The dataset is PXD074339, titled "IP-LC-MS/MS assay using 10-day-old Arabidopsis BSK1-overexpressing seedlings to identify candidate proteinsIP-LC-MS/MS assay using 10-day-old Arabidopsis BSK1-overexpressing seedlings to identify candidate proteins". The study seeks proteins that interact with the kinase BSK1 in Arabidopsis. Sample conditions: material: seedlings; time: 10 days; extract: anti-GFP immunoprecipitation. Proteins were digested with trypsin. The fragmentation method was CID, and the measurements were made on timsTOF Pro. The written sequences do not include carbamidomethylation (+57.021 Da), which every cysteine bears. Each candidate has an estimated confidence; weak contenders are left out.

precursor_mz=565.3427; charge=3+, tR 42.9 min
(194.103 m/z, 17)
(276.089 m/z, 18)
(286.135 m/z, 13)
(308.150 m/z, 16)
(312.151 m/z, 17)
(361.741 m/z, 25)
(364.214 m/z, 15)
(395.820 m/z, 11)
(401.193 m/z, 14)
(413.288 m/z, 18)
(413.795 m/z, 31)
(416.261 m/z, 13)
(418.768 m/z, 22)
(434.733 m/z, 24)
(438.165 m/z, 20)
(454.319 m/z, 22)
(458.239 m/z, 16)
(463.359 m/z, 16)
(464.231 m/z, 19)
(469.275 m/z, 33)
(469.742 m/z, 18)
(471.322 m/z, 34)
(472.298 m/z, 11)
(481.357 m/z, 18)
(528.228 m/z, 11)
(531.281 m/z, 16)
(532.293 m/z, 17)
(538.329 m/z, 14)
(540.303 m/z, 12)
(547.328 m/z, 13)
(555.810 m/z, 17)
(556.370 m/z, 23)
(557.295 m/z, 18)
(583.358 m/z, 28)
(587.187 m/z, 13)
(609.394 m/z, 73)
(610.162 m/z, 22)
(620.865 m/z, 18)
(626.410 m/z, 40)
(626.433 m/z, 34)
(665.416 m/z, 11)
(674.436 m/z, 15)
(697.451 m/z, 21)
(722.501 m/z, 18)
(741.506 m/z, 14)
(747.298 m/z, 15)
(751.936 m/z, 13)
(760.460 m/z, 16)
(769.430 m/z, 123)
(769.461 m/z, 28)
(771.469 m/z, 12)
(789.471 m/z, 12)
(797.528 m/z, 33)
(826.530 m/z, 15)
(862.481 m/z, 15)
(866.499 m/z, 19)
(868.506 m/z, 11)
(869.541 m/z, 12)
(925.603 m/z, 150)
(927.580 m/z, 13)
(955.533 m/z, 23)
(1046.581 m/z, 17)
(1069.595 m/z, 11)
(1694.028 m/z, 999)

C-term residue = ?
Arginine, i.e. R.

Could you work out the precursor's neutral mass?
1693.006 Da; that is (m/z − 1.00728) times 3.

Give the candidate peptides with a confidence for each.
RALLEADVSLPVVRR, probability 99%

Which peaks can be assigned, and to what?
361.741 = y6-NH3++, 454.319 = b4, 547.328 = y10-H2O++, 583.358 = b5, 609.394 = y5-NH3, 620.865 = y11++, 626.410 = y5, 751.936 = b14-NH3++, 760.460 = b14++, 769.430 = b7, 769.461 = y14++, 826.530 = y7, 868.506 = b8, 925.603 = y8, 955.533 = b9, 1694.028 = parent